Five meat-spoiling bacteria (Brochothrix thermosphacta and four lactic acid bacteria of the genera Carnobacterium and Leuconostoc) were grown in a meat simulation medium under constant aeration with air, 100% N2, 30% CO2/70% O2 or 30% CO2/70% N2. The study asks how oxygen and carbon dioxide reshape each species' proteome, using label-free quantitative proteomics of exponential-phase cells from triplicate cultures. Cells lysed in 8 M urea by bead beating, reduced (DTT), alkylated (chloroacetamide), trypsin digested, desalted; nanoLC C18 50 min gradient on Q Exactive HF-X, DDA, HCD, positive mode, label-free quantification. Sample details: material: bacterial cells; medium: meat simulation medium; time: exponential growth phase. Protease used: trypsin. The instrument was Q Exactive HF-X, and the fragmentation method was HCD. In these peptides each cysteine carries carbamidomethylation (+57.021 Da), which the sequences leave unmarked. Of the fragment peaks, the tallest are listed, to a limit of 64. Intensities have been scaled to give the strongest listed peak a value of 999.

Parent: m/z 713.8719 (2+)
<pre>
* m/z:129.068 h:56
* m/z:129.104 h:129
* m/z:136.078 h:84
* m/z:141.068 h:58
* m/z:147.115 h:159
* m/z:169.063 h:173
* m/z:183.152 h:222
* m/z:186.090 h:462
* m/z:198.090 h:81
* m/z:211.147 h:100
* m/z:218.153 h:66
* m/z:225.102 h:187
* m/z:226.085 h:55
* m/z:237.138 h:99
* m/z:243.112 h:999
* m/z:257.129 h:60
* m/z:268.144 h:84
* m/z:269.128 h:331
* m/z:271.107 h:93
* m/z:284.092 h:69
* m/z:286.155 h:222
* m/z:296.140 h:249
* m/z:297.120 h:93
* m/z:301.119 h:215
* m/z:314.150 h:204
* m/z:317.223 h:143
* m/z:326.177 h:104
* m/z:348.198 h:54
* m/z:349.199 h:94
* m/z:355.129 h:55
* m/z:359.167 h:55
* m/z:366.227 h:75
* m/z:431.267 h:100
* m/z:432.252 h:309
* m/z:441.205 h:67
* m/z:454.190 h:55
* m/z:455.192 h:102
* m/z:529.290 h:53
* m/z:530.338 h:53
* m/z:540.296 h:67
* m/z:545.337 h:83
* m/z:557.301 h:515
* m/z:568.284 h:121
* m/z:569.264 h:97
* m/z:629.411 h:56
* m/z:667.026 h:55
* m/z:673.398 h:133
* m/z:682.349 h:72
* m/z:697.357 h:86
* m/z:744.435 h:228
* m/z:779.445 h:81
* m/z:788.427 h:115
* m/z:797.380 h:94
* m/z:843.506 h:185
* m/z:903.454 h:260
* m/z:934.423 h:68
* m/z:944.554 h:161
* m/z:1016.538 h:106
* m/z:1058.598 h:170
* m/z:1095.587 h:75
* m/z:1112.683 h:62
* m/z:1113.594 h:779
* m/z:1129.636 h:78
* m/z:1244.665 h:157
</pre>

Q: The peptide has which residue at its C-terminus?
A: That is lysine (K).

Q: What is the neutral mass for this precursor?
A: With 1.00728 as the proton mass, (m/z − 1.00728) × 2 = 1425.729 Da.

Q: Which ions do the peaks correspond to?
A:
  129.068 int. GA
  129.104 y1-H2O+
  147.115 y1+
  169.063 b2-NH3+
  183.152 int. PI-CO
  186.090 b2+
  211.147 int. PI
  225.102 b3-H2O+
  226.085 b3-NH3+
  243.112 b3+
  286.155 a4+
  296.140 b4-H2O+
  297.120 b4-NH3+
  314.150 b4+
  317.223 y3+
  326.177 int. PID
  432.252 y4+
  441.205 int. PIDD
  545.337 y5+
  557.301 y11++
  569.264 int. PIDDGA
  673.398 y7+
  788.427 y8+
  903.454 y9+
  1016.538 y10+
  1095.587 y11-H2O+
  1113.594 y11+

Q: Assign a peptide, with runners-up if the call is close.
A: ANGAPIDDGAIN(deam)GIK
ID confidence: firm, 98%

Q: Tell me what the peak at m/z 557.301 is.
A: Ion y11++ is the peak at m/z 557.301: the last 11 residues (PIDDGAINGIK), charge 2+.

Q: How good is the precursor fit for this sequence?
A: Computed m/z 713.8623, giving +13.5 ppm error.